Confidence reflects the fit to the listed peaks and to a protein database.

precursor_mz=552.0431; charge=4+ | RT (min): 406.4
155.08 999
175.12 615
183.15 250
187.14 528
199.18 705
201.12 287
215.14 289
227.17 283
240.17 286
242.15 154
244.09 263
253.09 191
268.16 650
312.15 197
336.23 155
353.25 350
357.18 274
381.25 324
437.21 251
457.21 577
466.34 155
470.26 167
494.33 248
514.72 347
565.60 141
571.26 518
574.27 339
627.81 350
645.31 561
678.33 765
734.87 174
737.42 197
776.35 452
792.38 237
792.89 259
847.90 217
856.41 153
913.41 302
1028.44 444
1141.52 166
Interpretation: GPILLQDITLIDHMAHFDR [very strong]
Modifications: none | Chemical formula: C99H157N27O28S | Precursor error: +0.9 ppm | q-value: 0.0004 | Protein: Catalase (TRIADDRAFT_63434, B3SC13)
Assignments:
- 155.08: b2
- 175.12: y1
- 187.14: int(IT-CO)
- 199.18: int(IL-CO)
- 215.14: int(IT)
- 227.17: int(IL)
- 240.17: a3
- 242.15: int(LQ)
- 244.09: int(QD)
- 253.09: int(DH)
- 268.16: b3
- 353.25: a4
- 357.18: int(LQD)
- 381.25: b4
- 437.21: y3
- 457.21: y7^2
- 466.34: a5
- 470.26: int(LLQD)
- 494.33: b5
- 514.72: y8^2
- 571.26: y9^2
- 574.27: y4
- 627.81: y10^2
- 645.31: y5
- 678.33: y11^2
- 734.87: y12^2
- 737.42: b7
- 776.35: y6
- 792.38: y13^2
- 792.89: y13^2 M+1
- 847.90: y14-NH3^2
- 856.41: y14^2
- 913.41: y7
- 1028.44: y8
- 1141.52: y9

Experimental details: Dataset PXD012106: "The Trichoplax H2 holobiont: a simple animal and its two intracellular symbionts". This one is from Trichoplax sp. H2. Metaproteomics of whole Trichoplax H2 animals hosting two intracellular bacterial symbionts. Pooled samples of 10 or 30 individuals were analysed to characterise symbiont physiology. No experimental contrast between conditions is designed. Recorded for this sample: material: whole animals. Enzymatic digestion was performed using trypsin. Measured on Q Exactive (HCD).